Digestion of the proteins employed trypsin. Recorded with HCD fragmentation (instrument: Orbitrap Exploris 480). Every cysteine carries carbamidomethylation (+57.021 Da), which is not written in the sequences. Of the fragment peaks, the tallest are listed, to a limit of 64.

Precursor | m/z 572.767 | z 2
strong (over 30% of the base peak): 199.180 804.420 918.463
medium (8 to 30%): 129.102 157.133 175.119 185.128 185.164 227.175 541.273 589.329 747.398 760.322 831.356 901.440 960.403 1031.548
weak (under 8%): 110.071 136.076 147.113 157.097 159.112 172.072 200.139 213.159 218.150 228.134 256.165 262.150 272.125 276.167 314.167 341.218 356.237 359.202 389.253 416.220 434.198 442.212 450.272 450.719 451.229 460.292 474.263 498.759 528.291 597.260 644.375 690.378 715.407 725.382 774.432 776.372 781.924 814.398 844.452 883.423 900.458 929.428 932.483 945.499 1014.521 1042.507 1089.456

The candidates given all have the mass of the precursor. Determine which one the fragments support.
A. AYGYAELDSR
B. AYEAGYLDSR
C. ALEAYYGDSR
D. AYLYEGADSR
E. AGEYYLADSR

The answer is C. b and y ions matched in the spectrum: 2 for A, 2 for B, 9 for C, 2 for D and 2 for E.

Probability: 99%
Ions assigned: 175.119 y1, 262.150 y2, 434.198 y4, 597.260 y5, 760.322 y6, 831.356 y7, 960.403 y8, 185.128 b2, 314.167 b3, 157.133 a2, 136.076 immonium Y
Likely also present: ILNGGTEAITR (2+, m/z 572.82): 227.175 b2, 276.167 y2, 341.218 b3, 589.329 y5, 690.378 y6, 747.398 y7, 804.420 y8, 918.463 y9, 1031.548 y10